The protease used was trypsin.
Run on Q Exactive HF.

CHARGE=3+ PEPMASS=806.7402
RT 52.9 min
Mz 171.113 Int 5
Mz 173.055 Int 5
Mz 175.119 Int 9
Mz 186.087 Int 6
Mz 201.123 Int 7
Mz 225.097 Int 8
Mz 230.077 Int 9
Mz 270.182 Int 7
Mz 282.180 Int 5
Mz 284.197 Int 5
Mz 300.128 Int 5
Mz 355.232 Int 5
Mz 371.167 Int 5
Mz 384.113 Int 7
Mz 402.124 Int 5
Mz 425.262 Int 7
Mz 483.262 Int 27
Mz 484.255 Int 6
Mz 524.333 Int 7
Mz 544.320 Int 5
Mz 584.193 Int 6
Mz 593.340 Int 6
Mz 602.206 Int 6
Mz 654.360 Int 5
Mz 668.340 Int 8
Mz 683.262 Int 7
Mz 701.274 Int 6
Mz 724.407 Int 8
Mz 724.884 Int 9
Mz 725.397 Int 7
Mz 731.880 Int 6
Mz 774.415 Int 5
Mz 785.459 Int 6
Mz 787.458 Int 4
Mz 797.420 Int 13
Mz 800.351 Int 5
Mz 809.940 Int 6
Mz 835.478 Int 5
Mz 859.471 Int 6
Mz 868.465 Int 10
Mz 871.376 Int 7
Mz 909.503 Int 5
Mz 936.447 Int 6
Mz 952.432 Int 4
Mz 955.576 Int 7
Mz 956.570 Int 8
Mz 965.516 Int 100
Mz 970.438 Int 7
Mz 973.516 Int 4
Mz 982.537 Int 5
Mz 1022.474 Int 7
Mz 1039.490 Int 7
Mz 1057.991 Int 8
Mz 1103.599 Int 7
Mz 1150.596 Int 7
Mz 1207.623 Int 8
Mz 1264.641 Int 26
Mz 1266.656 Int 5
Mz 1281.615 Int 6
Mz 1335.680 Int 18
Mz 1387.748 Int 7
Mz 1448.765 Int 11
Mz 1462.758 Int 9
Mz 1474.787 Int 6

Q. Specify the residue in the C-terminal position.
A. Arginine (R)

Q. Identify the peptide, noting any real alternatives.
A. GDGGDAEVVAVLAGGGQPGSAEVHLR (0.99)

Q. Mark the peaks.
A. 171.113 is int(VA) | 173.055 is b2 | 175.119 is y1 | 186.087 is int(GQ) | 230.077 is b3 | 270.182 is int(VVA) | 284.197 is int(AVL) | 300.128 is int(GGGQ) | 355.232 is int(AVLA) | 384.113 is b5-H2O | 402.124 is b5 | 425.262 is y3 | 483.262 is y9++ | 524.333 is y4 | 584.193 is b7-H2O | 602.206 is b7 | 668.340 is y14++ | 683.262 is b8-H2O | 701.274 is b8 | 724.407 is y6 | 724.884 is y15++ | 774.415 is y16++ | 800.351 is b9 | 809.940 is y17++ | 859.471 is y18++ | 868.465 is y8 | 871.376 is b10 | 952.432 is b11-H2O | 965.516 is y9 | 970.438 is b11 | 973.516 is y20++ | 1150.596 is y11 | 1207.623 is y12 | 1264.641 is y13 | 1335.680 is y14 | 1448.765 is y15

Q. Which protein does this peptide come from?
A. Iron-sulfur cluster assembly accessory protein (FRAAL6802, Q0RAW5), residues 130 to 155.

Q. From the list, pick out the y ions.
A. y1, y3, y4, y6, y8, y9, y11, y12, y13, y14, y15, y16, y17, y18 and y20.

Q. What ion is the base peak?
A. m/z: 965.516 | Ion: y9 | Description: the last 9 residues (PGSAEVHLR), charge 1+

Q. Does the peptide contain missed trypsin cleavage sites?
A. No missed sites.